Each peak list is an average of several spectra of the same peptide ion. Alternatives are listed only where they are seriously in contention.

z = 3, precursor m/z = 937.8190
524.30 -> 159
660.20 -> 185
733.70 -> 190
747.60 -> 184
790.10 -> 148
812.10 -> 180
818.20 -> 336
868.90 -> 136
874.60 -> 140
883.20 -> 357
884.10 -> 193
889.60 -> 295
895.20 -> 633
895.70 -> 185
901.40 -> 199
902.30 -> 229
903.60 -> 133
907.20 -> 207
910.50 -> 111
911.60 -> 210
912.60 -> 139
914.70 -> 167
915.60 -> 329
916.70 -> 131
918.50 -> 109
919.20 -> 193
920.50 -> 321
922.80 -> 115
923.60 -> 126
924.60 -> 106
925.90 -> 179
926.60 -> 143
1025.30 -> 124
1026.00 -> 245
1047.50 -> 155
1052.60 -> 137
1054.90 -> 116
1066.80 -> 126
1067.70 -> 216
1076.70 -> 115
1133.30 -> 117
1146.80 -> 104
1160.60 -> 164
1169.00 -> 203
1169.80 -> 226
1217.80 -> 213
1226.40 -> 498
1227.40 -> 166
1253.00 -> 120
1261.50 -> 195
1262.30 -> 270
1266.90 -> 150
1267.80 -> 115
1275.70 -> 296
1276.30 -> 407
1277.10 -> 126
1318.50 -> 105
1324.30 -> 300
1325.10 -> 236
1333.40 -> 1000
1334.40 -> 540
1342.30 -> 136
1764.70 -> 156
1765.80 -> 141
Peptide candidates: {"EGSTVVRPLLHEFLADRETWNVDK": "98%"}
Chemical formula: C125H195N35O39; Theoretical neutral mass: 2810.4351 Da; Matched intensity: 39%; Stretches of unproven order: G2-V5, V6-L10, A15-D16, R17-E18, T19-N21
Ion assignments: 524.30 = y8++; 660.20 = b12++; 733.70 = b13++; 747.60 = y12++; 790.10 = b14++; 812.10 = y13++; 818.20 = b21+++; 883.20 = b16++; 895.20 = y23+++; 1026.00 = b18++; 1047.50 = y8; 1052.60 = b10; 1169.80 = y19++; 1226.40 = b21++; 1266.90 = b22-H2O++; 1275.70 = b22++; 1324.30 = b23-H2O++; 1333.40 = b23++

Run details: The specimen is from Rattus norvegicus. The peptide ions were fragmented by CID. Fragment masses are of low resolution, good to about 0.5 m/z.